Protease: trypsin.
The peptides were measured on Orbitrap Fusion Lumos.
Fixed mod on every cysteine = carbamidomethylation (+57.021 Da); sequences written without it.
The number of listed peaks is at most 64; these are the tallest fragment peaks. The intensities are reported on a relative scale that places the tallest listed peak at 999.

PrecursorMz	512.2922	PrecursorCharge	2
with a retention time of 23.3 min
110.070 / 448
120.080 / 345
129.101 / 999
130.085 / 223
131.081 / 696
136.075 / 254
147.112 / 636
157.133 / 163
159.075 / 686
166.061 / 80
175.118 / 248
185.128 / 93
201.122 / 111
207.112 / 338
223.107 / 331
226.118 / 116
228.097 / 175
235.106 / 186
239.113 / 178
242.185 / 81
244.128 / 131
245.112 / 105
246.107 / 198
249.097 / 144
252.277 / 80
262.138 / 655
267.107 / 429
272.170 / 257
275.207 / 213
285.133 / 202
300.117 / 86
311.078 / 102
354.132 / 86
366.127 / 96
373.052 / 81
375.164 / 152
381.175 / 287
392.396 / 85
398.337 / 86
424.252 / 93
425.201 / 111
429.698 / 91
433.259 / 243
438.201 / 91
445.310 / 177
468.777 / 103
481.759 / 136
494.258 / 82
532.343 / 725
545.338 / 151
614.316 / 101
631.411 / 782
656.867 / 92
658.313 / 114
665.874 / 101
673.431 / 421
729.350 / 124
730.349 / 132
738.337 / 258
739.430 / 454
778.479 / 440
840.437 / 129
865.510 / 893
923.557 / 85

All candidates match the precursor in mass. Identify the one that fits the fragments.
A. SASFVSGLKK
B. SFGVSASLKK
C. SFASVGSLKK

A, peptide SASFVSGLKK.

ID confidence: very strong, 99%
Peak identities: 147.112 y1, 275.207 y2, 445.310 y4, 532.343 y5, 631.411 y6, 778.479 y7, 865.510 y8, 433.259 y8^2, 468.777 y9^2, 159.075 b2, 246.107 b3, 129.101 y1-18, 130.085 y1-17, 424.252 y8-18^2, 228.097 b3-18, 375.164 b4-18, 131.081 a2, 207.112 internal-SF-28, 226.118 internal-VSG-18, 235.106 internal-SF, 242.185 internal-LK, 244.128 internal-VSG, 120.080 immonium F